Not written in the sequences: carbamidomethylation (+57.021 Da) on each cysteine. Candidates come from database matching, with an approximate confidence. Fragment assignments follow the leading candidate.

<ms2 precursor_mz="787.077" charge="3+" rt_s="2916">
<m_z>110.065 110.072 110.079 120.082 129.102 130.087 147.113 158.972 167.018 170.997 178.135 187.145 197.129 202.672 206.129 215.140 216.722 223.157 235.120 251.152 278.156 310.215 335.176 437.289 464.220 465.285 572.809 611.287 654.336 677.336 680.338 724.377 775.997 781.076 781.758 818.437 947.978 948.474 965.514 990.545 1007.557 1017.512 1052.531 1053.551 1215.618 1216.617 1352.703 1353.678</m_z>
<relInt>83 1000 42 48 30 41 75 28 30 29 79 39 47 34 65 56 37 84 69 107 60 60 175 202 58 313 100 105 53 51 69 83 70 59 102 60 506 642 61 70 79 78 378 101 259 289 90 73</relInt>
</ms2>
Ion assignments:
immonium H: 110.072
y(8)-NH3: 948.474
y(17)(2+): 947.978
y(9): 1052.531
b(4): 465.285
y(10) M+1: 1216.617
y(10): 1215.618
a(4): 437.289
y(3): 335.176
int. LH: 251.152
y(5): 611.287
b(11)(2+): 572.809
int. LH-CO: 223.157
y(6): 724.377
b(10): 1007.557
y(1): 147.113
int. HP: 235.120
y(8): 965.514
b(15)(2+): 818.437
b(3)-H2O: 310.215
y(2): 278.156
prec-H2O(3+): 781.076
y(4): 464.220
b(2): 215.140
b(12)(2+): 654.336
immonium F: 120.082
b(2)-H2O: 197.129
y(1)-NH3: 130.087
a(2): 187.145
y(1)-H2O: 129.102
Assignment: LTLHPASSSLHYSLQLFEGMK
Assignment confidence: 0.99
Elemental formula: C107H167N27O31S
Calculated mass: 2358.2042 Da
Bond coverage: 12 of 20
Taxon: Homo sapiens
Measured neutral mass: 2358.209 Da

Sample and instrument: Organism of origin: Homo sapiens. The method of fragmentation was HCD.